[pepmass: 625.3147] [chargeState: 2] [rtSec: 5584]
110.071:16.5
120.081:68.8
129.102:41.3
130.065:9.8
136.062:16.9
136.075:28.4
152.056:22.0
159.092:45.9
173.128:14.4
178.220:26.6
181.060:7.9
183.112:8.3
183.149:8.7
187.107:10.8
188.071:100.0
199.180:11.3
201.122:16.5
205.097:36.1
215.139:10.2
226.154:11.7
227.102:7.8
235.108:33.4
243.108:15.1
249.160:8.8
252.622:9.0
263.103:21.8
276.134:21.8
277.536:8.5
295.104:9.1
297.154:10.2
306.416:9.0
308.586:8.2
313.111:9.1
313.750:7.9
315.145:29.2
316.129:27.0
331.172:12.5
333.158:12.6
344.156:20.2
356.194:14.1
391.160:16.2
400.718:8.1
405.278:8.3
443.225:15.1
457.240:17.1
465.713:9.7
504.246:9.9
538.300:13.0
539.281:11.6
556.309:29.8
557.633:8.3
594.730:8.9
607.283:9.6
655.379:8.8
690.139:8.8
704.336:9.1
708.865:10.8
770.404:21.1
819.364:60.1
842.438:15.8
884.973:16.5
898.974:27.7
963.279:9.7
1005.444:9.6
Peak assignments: 120.081 immonium F, 159.092 immonium W, 205.097 y1, 556.309 b5, 315.145 y2-H2O, 316.129 y2-NH3, 770.404 b7, 344.156 internal TNQ, 457.240 internal TNQL, 201.122 b2, 391.160 internal DFQ, 443.225 b4, 173.128 a2, 356.194 internal NQL, 538.300 b5-H2O, 333.158 y2, 539.281 b5-NH3, 297.154 b3-H2O, 655.379 b6, 183.112 b2-H2O
Call: VTNQLVDFQW (99%)
Modified residues: none
Bonds covered: 7 of 9
From protein: COMM domain-containing protein 6 (COMMD6, Q7Z4G1)
Taxon: Homo sapiens

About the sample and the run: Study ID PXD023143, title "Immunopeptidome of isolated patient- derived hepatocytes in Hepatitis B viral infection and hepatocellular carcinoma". Sample organism: Homo sapiens. Experimental condition: extract: HLA-I bound peptides (immunoprecipitation). Protease digestion: not performed. Which instrument and fragmentation? Orbitrap Fusion Lumos and HCD.